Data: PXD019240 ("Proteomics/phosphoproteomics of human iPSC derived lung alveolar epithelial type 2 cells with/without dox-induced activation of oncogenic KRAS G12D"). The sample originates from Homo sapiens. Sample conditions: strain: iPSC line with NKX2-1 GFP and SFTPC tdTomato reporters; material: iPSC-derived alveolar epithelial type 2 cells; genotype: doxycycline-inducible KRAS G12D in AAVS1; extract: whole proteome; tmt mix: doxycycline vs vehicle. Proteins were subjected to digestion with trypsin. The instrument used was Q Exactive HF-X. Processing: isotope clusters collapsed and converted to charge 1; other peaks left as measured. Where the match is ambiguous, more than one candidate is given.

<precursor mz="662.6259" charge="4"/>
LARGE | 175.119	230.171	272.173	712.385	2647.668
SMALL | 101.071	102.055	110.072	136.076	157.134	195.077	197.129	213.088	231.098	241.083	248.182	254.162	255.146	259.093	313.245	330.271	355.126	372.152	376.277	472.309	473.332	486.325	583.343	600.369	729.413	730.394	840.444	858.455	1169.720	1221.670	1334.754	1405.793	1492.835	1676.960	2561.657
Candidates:
  EENK[TMT6plex]QIALGTSK[TMT6plex]LNYLDPR: 90%
PTMs: a TMT 6/10/11-plex tag on K4 and a TMT 6/10/11-plex tag on K12
Calculated monoisotopic mass: 2646.4747 Da
Mass error: -0.1 ppm
Matched intensity: 74%
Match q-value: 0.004
Protein: DNA topoisomerase 1 (TOP1, P11387)
Protein's organism: Homo sapiens
Neutral mass: 2646.474 Da
Residues whose order the peaks leave open: N3-K4, A7-L8, G9-D17
Ions assigned:
- 101.071: imm Q
- 102.055: a(1)
- 136.076: imm Y
- 175.119: y(1)
- 213.088: DP internal
- 230.171: tag ion
- 231.098: a(2)
- 241.083: b(2)-H2O
- 254.162: y(2)-H2O
- 255.146: y(2)-NH3
- 259.093: b(2)
- 272.173: y(2)
- 355.126: b(3)-H2O
- 472.309: NK[TMT6plex] internal
- 486.325: K[TMT6plex]Q internal
- 600.369: NK[TMT6plex]Q internal
- 712.385: b(4)-H2O
- 729.413: ENK[TMT6plex]Q internal
- 730.394: b(4)
- 840.444: b(5)-H2O
- 858.455: b(5)
- 1492.835: y(11)
- 1676.960: y(13)